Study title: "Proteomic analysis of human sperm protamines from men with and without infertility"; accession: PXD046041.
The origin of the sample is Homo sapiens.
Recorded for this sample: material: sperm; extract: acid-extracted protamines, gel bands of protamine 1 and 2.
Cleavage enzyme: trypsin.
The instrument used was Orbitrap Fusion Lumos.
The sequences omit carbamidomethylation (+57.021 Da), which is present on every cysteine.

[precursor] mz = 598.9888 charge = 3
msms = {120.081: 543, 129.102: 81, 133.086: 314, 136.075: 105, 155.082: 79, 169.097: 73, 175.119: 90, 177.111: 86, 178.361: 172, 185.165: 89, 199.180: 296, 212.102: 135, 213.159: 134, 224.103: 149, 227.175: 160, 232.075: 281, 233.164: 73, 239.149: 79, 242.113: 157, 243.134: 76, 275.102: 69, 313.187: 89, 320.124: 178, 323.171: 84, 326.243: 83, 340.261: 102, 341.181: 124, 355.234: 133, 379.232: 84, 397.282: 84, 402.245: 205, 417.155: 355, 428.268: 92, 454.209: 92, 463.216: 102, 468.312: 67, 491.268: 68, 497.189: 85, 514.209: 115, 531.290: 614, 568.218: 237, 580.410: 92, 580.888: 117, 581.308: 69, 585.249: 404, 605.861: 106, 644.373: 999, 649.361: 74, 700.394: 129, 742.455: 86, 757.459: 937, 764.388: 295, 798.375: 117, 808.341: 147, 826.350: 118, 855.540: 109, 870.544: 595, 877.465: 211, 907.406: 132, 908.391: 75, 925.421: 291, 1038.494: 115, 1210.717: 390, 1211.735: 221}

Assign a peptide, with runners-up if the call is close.
ACANPAPGSVILLENLR [99%]

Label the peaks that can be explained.
155.082,int(PG)
169.097,int(PA)
175.119,y1
185.165,int(VI-28)
199.180,int(IL-28)
212.102,int(NP)
213.159,int(VI)
224.103,int(PGS-18)
227.175,int(IL)
232.075,b2
242.113,int(PGS)
243.134,int(LE)
323.171,int(PAPG)
326.243,int(VIL)
340.261,int(ILL)
341.181,int(PGSV)
379.232,y6^2
402.245,y3
417.155,b4
514.209,b5
531.290,y4
568.218,b6-17
585.249,b6
605.861,y11^2
644.373,y5
757.459,y6
808.341,b9-18
826.350,b9
870.544,y7
907.406,b10-18
908.391,b10-17
925.421,b10
1210.717,y11

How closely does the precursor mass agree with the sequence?
The calculated m/z is 598.9892, so the error is -0.7 ppm.

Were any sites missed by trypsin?
There are none.

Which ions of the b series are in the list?
b2, b4, b5, b6, b9 and b10.